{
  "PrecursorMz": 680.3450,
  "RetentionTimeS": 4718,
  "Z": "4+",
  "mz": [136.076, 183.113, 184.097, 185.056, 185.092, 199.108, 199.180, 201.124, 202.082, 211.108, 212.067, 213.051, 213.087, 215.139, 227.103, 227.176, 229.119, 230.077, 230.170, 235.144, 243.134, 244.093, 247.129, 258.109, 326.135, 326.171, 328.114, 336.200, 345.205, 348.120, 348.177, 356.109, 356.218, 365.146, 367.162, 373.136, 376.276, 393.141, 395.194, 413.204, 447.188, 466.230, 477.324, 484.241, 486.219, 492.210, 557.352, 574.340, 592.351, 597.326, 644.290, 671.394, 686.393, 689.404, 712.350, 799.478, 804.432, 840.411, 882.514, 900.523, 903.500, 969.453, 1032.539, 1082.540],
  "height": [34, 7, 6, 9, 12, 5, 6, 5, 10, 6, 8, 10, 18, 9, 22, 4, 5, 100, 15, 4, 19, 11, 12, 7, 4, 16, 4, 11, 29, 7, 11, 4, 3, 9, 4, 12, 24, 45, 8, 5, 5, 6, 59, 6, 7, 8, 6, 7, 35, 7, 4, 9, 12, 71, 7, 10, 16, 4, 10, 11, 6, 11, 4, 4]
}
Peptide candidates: {"DNYVPEVSALDQEIIEVDPDTK[+229.1629]": "90%"}
Molecular formula: C116[13C]4H189N26[15N]O44; Calculated mass: 2717.3486 Da; Mass error: +0.8 ppm; Matched intensity: 81%; Backbone bonds with an ion: 10 of 21; Protein: Small ribosomal subunit protein eS17 (RPS17, P08708); Residues: 82-103; Stretches of unproven order: D1-N2, P5-I15
Explained peaks: {"Y immonium": 136.08, "internal DP-CO": 185.09, "internal PE-CO": 199.11, "internal II-CO": 199.18, "internal EV-CO": 201.12, "a2": 202.08, "internal EV-H2O": 211.11, "b2-H2O": 212.07, "b2-NH3": 213.05, "internal DP": 213.09, "internal EI-CO": 215.14, "internal PE": 227.10, "internal II": 227.18, "internal EV": 229.12, "b2": 230.08, "intact tag": 230.17, "internal EI": 243.13, "internal DQ": 244.09, "internal QE": 258.11, "internal VPE": 326.17, "internal DPD": 328.11, "y4-H2O++": 336.20, "y4++": 345.21, "internal EII": 356.22, "a3": 365.15, "internal DQE": 373.14, "y1": 376.28, "b3": 393.14, "internal PEVS": 413.20, "y2": 477.32, "internal PEVSA": 484.24, "internal LDQE": 486.22, "b4": 492.21, "y3-H2O": 574.34, "y3": 592.35, "internal PEVSAL": 597.33, "y4-H2O": 671.39, "y4": 689.40, "y5": 804.43, "y6": 903.50, "y7": 1032.54}

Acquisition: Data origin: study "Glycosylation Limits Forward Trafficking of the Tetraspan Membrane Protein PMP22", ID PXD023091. Organism(s): Homo sapiens. Conditions of this sample: strain: HEK293; material: cell lysate; treatment: anti-myc co-immunoprecipitation (PMP22 bait); extract: anti-myc immunoprecipitate; method: TMT 6-plex, MudPIT LC-MS/MS. Proteolysis was carried out with trypsin. MS2 fragmentation method: HCD.